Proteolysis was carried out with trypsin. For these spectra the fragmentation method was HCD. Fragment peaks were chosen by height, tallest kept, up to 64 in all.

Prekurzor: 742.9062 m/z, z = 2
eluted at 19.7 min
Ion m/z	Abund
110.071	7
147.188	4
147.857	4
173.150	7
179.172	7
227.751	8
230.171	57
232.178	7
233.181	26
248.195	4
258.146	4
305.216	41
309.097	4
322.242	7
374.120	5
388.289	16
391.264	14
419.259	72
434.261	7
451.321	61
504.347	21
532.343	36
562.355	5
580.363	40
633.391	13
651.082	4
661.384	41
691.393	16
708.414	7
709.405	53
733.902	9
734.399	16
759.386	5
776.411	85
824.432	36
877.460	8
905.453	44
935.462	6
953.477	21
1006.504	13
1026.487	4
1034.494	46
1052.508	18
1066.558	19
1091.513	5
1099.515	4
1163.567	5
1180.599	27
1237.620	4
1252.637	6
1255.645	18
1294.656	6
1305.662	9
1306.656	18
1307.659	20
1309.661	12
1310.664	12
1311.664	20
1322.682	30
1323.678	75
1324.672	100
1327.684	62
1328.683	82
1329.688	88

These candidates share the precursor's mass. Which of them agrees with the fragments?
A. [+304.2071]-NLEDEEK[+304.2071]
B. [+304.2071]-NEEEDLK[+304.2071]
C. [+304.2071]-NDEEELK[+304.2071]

Candidate A: [+304.2071]-NLEDEEK[+304.2071]. b and y ions that find a matching peak: 12 for A, 4 for B and 4 for C.

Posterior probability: 0.99
Interpreted peaks: 776.41 (b(4)), 419.26 (b(1)), 451.32 (y(1)), 709.41 (y(3)), 1034.49 (b(6)), 905.45 (b(5)), 661.38 (b(3)), 305.22 (intact tag), 580.36 (y(2)), 824.43 (y(4)), 532.34 (b(2)), 504.35 (a(2)), 953.48 (y(5)), 1066.56 (y(6)), 691.39 (y(3)-18), 734.40 (parent-17^2), 391.26 (a(1)), 633.39 (a(3)), 1006.50 (a(6)), 733.90 (parent-18^2), 877.46 (a(5)), 935.46 (y(5)-18), 562.36 (y(2)-18), 374.12 (int EDE), 759.39 (b(4)-17)